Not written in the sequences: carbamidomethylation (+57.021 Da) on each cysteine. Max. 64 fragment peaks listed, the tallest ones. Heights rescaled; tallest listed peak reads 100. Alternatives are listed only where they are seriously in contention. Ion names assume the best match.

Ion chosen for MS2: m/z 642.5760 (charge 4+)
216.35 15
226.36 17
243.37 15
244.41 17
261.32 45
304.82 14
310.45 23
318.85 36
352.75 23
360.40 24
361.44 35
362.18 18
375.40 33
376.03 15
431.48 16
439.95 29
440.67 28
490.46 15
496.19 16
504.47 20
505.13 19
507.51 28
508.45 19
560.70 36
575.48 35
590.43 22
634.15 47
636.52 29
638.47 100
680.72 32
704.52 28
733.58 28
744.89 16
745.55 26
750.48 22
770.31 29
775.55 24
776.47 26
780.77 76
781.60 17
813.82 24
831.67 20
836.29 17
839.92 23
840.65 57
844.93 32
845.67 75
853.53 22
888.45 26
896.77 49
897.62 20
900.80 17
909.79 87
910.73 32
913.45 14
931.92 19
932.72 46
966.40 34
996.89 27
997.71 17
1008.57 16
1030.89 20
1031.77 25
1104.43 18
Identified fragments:
m/z 261.32: y_2
m/z 318.85: b_5(2+)
m/z 360.40: y_3
m/z 375.40: b_6(2+)
m/z 439.95: b_7(2+)
m/z 490.46: b_4-NH3
m/z 504.47: b_8(2+)
m/z 507.51: b_4
m/z 560.70: b_14(3+)
m/z 575.48: y_5
m/z 636.52: b_5
m/z 680.72: y_12(2+)
m/z 704.52: y_6
m/z 744.89: y_13(2+)
m/z 775.55: y_7
m/z 780.77: y_14(2+)
m/z 813.82: y_21(3+)
m/z 844.93: y_15(2+)
m/z 896.77: b_15(2+)
m/z 909.79: y_16(2+)
m/z 966.40: y_17(2+)
m/z 996.89: b_17(2+)
m/z 1030.89: y_18(2+)
m/z 1104.43: b_19(2+)
Peptide call: KLQHELEEAEERADIAESQVNK isolated at M+1
Est. probability: 85%
Mods: none
Monoisotopic mass: 2565.2671 Da
Bond coverage: 14 of 21
Observed mass: 2566.275 Da (M+1 peak)
Order not fixed by the main ion series: L2-H4, E11-D14, S18-Q19, N21-K22

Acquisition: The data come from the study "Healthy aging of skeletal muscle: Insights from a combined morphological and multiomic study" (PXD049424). The sample comes from Homo sapiens. Sample details: material: skeletal muscle biopsy; clinical group: healthy (no neuromuscular disorder); extract: whole tissue protein lysate, tryptic digest. The proteins underwent trypsin digestion. Instrument: Orbitrap Fusion Lumos (fragmentation by HCD). Fragment m/z values are accurate only to about 0.5.